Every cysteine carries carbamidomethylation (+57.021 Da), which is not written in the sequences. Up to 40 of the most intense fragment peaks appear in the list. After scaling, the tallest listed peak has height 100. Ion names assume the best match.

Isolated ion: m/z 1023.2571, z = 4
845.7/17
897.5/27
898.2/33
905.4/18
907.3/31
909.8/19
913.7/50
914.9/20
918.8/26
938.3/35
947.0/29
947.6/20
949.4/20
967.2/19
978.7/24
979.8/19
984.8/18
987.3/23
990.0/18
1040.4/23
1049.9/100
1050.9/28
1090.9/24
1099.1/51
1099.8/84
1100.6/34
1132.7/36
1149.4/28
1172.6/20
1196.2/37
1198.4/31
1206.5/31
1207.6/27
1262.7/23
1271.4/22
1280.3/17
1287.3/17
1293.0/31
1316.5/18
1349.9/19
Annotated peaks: y8 = 918.8, y11 = 1262.7, y19++ = 1049.9, y20++ = 1099.8, y21++ = 1149.4, y22++ = 1206.5, y23++ = 1280.3, y35+++ = 1293.0, b16++ = 897.5, b17++ = 947.0, b21++ = 1132.7, y26+++ or y17++ = 949.4
Peptide candidates:
* TIVMGVNHTEYQASM(ox)DVVSNASCTTN(deam)CLAPLVHVLLK, speculative
* TIVMGVNHTEYQASM(ox)DVVSNASCTTNCLAPLVHVLLK isolated at M+1, speculative
* TIVM(ox)GVNHTEYQASMDVVSN(deam)ASCTTNCLAPLVHVLLK, speculative
* TIVMGVNHTEYQASM(ox)DVVSN(deam)ASCTTNCLAPLVHVLLK, speculative
Measured neutral mass: 4088.999 Da

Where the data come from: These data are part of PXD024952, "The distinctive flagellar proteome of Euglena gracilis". Organism: Euglena gracilis. Sample details: strain: Z1; medium: Hutner's medium; material: flagellar fraction. Protein digestion was performed with trypsin. Run on LTQ Orbitrap Velos, fragmented with CID. The fragment scans are low resolution (about ±0.5 m/z).